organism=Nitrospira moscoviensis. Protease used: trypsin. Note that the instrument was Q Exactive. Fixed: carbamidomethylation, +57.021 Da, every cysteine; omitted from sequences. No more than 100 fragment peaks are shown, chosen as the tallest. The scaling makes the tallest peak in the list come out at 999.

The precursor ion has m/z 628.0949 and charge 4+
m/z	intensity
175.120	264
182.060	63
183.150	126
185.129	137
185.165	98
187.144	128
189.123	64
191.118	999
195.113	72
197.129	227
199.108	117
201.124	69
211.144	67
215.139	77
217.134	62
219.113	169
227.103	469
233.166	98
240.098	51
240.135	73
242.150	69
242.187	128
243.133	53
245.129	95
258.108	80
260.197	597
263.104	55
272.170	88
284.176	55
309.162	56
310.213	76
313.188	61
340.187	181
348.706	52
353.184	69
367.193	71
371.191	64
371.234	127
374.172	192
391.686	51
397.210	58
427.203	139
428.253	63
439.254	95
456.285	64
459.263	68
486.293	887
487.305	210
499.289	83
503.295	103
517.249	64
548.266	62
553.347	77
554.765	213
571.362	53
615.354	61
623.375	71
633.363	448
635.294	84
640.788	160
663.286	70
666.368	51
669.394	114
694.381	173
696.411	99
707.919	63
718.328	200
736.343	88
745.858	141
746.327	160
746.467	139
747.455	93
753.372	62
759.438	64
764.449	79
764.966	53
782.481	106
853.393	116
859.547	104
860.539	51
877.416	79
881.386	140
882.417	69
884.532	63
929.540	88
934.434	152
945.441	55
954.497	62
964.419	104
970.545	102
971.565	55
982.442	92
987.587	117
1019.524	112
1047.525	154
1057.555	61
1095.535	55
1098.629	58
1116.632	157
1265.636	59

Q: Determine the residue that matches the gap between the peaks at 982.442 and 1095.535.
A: Peak-to-peak difference 113.093; matches leucine or isoleucine (L/I), residue mass 113.084.

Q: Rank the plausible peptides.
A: AFDGRGNYTLGLKEQLIFPEIK (near certain, 99%)

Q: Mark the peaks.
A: a2 (191.118); y4 (486.293); y2 (260.197); y5 (633.363); b7 (718.328); internal FPE (374.172); internal PEI (340.187); b2 (219.113); y9 (1116.632); b8 (881.386); y2-H2O (242.187); y3-H2O (371.234); y8 (987.587); a8 (853.393); b9-H2O (964.419); b9 (982.442); internal LKEQ (499.289); internal EQL-H2O (353.184); internal EQL (371.191); y12^2 (707.919); internal GLKE (428.253); b10^2 (548.266); b14-NH3^2 (753.372); y5-H2O (615.354); b12 (1265.636); y9-H2O (1098.629); b10 (1095.535)

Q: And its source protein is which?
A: Large ribosomal subunit protein uL5 (rplE, A0A0K2G9J7), residues 157 to 178.